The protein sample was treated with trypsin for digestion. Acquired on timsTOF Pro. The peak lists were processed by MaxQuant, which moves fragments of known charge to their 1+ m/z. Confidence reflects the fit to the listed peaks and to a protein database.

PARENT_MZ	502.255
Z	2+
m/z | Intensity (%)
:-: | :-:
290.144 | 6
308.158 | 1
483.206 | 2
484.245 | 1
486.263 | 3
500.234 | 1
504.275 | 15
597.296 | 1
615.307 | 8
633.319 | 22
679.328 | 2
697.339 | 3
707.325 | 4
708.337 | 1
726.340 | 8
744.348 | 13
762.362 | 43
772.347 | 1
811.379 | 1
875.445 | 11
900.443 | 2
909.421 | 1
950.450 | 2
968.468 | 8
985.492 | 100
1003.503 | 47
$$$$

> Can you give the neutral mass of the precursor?
In daltons, 1002.495, from (m/z − 1.00728) × 2.

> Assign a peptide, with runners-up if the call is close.
QLEEK[+86.0368]DR
Confidence: 0.90

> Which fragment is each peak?
290.144 = y2+ | 308.158 = y4-H2O++ | 483.206 = b4-NH3+ | 486.263 = y3-H2O+ | 500.234 = b4+ | 504.275 = y3+ | 615.307 = y4-H2O+ | 633.319 = y4+ | 697.339 = b5-NH3+ | 744.348 = y5-H2O+ | 762.362 = y5+ | 811.379 = b6-H2O+ | 875.445 = y6+ | 1003.503 = p+

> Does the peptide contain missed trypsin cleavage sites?
None present.